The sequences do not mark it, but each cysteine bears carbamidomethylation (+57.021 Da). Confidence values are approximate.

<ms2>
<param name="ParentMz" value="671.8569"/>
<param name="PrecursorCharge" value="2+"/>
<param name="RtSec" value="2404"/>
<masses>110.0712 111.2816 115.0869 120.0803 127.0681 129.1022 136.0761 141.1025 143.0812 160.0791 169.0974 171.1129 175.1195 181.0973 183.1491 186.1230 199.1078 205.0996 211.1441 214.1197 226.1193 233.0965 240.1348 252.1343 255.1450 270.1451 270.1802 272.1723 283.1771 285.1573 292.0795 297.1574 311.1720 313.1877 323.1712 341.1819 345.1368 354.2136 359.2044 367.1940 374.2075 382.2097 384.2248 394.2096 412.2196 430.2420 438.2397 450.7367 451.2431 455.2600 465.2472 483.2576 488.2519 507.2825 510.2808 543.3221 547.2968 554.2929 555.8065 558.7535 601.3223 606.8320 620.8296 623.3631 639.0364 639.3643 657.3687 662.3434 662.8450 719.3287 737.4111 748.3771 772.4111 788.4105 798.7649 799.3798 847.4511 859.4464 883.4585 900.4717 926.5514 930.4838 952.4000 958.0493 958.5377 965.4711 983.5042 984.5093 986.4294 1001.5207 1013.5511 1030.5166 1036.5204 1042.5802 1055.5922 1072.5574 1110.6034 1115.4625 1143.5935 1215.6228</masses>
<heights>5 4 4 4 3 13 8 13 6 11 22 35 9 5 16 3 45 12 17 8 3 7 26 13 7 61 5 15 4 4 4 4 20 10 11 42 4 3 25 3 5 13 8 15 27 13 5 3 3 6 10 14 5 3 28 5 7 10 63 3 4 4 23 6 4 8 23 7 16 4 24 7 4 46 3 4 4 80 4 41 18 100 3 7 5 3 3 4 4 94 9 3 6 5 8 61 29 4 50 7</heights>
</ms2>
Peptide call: TPAAAAAMNLASPR isolated at M+1, probability 90%
Modifications: none; Matched intensity: 68%; Stretches of unproven order: none
Labelled peaks: 115.0869 is int(AA-CO); 141.1025 is int(PA-CO); 143.0812 is int(AA); 169.0974 is int(PA); 171.1129 is a(2); 175.1195 is y(1); 181.0973 is b(2)-H2O; 199.1078 is b(2); 214.1197 is int(AAA); 240.1348 is int(PAA); 252.1343 is b(3)-H2O; 255.1450 is y(2)-NH3; 270.1451 is b(3); 272.1723 is y(2); 285.1573 is int(AAAA); 311.1720 is int(PAAA); 313.1877 is a(4); 323.1712 is b(4)-H2O; 341.1819 is b(4); 359.2044 is y(3); 382.2097 is int(PAAAA); 384.2248 is a(5); 394.2096 is b(5)-H2O; 412.2196 is b(5); 430.2420 is y(4); 455.2600 is a(6); 465.2472 is b(6)-H2O; 483.2576 is b(6); 543.3221 is y(5); 554.2929 is b(7); 620.8296 is y(13)++; 639.3643 is y(6)-H2O; 657.3687 is y(6); 662.3434 is parent-H2O++; 662.8450 is parent-NH3++; 788.4105 is y(7); 799.3798 is b(9); 859.4464 is y(8); 930.4838 is y(9); 983.5042 is b(11); 984.5093 is b(11) 13C; 1001.5207 is y(10); 1072.5574 is y(11); 1143.5935 is y(12)
Apparently also in the isolation window: MTPLYNLPTHR, 2+, precursor 671.85. Ions: 233.0965 is b(2); 510.2808 is y(4); 623.3631 is y(5); 737.4111 is y(6); 900.4717 is y(7); 1013.5511 is y(8); 1110.6034 is y(9)

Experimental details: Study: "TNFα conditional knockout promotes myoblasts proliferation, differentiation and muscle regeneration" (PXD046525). The biological material was derived from Mus musculus. The study asks how loss of TNFα in muscle affects myoblast differentiation and which proteins in the TNFα pathway change. Primary myoblasts from floxed control and TNFα conditional knockout mice were differentiated for 2 days, and their nuclear and cytoplasmic proteins were profiled separately. Sample details: material: primary myoblasts; genotype: floxed control (Tnf flox); time: 2 days differentiation; extract: nuclear protein fraction. Peptides were produced with trypsin as the protease. Instrument: Orbitrap Exploris 480 (fragmentation by HCD).